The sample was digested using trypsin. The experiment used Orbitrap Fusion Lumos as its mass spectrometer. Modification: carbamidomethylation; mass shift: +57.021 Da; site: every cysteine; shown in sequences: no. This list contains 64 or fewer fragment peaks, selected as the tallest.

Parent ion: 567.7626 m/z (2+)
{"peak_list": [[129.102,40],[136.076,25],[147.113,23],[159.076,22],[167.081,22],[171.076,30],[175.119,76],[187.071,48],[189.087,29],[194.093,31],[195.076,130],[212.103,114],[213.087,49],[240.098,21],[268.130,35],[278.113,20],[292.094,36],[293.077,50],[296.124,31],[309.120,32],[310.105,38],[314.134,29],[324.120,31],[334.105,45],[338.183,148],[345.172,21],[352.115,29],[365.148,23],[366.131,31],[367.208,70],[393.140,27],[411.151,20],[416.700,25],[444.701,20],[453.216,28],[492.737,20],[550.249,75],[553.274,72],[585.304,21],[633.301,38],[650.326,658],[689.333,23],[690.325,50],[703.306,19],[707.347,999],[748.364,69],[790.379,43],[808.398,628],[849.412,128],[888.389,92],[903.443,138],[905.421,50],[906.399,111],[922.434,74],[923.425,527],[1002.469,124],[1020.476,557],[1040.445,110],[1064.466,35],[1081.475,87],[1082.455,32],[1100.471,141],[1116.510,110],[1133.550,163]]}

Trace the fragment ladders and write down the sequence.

From precursor m/z 567.7626 and charge 2+, the neutral mass comes to 1133.511 Da.

y series, C-terminal residue first, counted from water plus a proton (19.018):
y1 175.119: +156.101 = R
y2 338.183: +163.064 = Y
y4 553.274: +215.091 = a gap consistent with N + T, or Q + S
y5 650.326: +97.052 = P
y6 707.347: +57.021 = G
y7 808.398: +101.051 = T
y8 923.425: +115.027 = maybe D
y9 1020.476: +97.051 = P
From the end of the y ladder to the whole peptide (MH+): 114.04 = N

The steps fix NP[115.027 Da]TGP[215.091 Da]YR, where a mass stands for residues that they leave open.

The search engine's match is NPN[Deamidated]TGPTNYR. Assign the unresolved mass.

- N[Deamidated]: calculated 115.027, observed 115.027
- TN: calculated 215.091, observed 215.091
Its calculated mass is 1133.510 Da, and the precursor gives 1133.511.

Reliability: 99%
Identified fragments: 175.119 = y1, 338.183 = y2, 553.274 = y4, 650.326 = y5, 707.347 = y6, 808.398 = y7, 923.425 = y8, 1020.476 = y9, 212.103 = b2, 633.301 = y5-NH3, 689.333 = y6-H2O, 690.325 = y6-NH3, 345.172 = y6-H2O^2, 790.379 = y7-H2O, 905.421 = y8-H2O, 906.399 = y8-NH3, 1002.469 = y9-H2O, 194.093 = b2-H2O, 195.076 = b2-NH3, 309.120 = b3-H2O, 310.105 = b3-NH3, 411.151 = b4-NH3, 159.076 = int TG, 213.087 = int PN[Deamidated], 278.113 = int NY, 296.124 = int PN[Deamidated]T-H2O, 314.134 = int PN[Deamidated]T, 136.076 = immonium Y